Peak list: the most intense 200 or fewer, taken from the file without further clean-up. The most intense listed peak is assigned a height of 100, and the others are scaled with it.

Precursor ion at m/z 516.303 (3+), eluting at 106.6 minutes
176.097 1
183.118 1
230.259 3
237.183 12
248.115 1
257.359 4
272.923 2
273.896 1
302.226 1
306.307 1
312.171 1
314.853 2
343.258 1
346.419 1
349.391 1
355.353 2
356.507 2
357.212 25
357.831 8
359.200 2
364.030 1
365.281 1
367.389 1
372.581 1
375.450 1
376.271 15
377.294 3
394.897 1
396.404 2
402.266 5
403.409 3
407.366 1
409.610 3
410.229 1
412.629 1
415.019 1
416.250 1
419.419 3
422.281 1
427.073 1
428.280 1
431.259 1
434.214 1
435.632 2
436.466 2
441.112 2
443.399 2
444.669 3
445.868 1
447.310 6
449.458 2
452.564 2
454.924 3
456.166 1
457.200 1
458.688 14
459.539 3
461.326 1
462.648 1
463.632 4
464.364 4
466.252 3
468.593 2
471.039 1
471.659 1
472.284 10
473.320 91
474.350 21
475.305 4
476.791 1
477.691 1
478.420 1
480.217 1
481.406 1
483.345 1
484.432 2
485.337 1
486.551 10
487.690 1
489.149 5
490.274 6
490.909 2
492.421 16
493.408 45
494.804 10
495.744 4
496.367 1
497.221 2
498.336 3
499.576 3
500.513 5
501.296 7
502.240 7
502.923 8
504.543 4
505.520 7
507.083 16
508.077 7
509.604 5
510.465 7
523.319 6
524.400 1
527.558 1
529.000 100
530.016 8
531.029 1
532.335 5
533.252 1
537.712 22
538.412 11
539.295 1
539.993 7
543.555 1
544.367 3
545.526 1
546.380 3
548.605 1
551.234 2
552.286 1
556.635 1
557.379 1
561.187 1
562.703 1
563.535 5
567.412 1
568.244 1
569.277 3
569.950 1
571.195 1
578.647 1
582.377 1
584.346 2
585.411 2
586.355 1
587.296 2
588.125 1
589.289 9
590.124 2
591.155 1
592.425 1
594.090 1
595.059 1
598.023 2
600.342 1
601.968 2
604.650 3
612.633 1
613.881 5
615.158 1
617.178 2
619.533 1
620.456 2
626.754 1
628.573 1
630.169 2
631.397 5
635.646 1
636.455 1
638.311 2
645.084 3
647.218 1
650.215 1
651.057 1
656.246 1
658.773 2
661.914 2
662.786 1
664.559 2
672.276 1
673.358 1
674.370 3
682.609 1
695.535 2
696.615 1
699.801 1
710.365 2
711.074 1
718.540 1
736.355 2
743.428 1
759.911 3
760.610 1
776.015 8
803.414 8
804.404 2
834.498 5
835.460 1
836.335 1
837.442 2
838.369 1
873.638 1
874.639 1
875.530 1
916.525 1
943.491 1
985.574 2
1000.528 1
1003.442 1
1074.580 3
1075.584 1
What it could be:
* [TMT6plex]-M[Oxidation]PSLEISAPK[TMT6plex] (prob. 99%)
PTMs: a TMT 6/10/11-plex tag on the N-terminus, oxidation on M1 and a TMT 6/10/11-plex tag on K10
Elemental formula: C63[13C]8H121N13[15N]2O20S
Calculated monoisotopic mass: 1545.8842 Da
Observed mass: 1545.887 Da
Residues the ladder does not order: M1-L4
Peak identities: 376.271 = y1, 473.320 = y2, 544.367 = y3, 631.397 = y4, 674.370 = b4, 803.414 = b5, 916.525 = b6, 1074.580 = b8, 804.404 = b5 13C, 1075.584 = b8 13C

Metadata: The sample material stems from Homo sapiens. Proteins were digested with trypsin. Precursors were fragmented using CID; instrument: Orbitrap Fusion.